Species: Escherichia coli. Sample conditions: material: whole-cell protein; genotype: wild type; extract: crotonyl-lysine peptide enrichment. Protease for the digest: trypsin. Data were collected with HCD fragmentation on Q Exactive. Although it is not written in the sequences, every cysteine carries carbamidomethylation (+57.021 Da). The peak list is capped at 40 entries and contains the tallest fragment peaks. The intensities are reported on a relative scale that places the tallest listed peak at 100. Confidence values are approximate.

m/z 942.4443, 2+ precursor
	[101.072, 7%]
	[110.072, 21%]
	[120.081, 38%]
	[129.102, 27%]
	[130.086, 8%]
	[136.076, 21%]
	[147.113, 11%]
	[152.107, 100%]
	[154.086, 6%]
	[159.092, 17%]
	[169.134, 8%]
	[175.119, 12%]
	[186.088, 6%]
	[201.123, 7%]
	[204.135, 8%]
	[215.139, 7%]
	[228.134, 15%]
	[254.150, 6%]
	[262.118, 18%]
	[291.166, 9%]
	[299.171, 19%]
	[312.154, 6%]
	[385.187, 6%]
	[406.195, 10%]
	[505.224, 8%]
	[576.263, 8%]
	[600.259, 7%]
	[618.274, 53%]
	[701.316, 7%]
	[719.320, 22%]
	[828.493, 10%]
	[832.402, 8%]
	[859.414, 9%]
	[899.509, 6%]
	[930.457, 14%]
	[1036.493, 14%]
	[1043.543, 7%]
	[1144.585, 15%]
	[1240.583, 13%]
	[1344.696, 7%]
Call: FNADK(+68.03)GFGFITPDDGSK
ID confidence: 90%
PTMs: crotonylation on K5
Formula: C86H122N20O28
Precursor error: +0.2 ppm
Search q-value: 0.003
Cleavage: one end was not made by the enzyme
Fragment annotation:
	[101.072, 7%] (?)
	[110.072, 21%] (?)
	[120.081, 38%] (Imm-F)
	[129.102, 27%] (y1-H2O)
	[130.086, 8%] (y1-NH3)
	[136.076, 21%] (?)
	[147.113, 11%] (y1)
	[152.107, 100%] (?)
	[154.086, 6%] (?)
	[159.092, 17%] (?)
	[169.134, 8%] (?)
	[175.119, 12%] (?)
	[186.088, 6%] (?)
	[201.123, 7%] (?)
	[204.135, 8%] (?)
	[215.139, 7%] (?)
	[228.134, 15%] (?)
	[254.150, 6%] (?)
	[262.118, 18%] (b2)
	[291.166, 9%] (y3)
	[299.171, 19%] (?)
	[312.154, 6%] (?)
	[385.187, 6%] (?)
	[406.195, 10%] (y4)
	[505.224, 8%] (?)
	[576.263, 8%] (?)
	[600.259, 7%] (y6-H2O)
	[618.274, 53%] (y6)
	[701.316, 7%] (?)
	[719.320, 22%] (y7)
	[828.493, 10%] (?)
	[832.402, 8%] (y8)
	[859.414, 9%] (?)
	[899.509, 6%] (?)
	[930.457, 14%] (?)
	[1036.493, 14%] (y10)
	[1043.543, 7%] (?)
	[1144.585, 15%] (?)
	[1240.583, 13%] (y12)
	[1344.696, 7%] (?)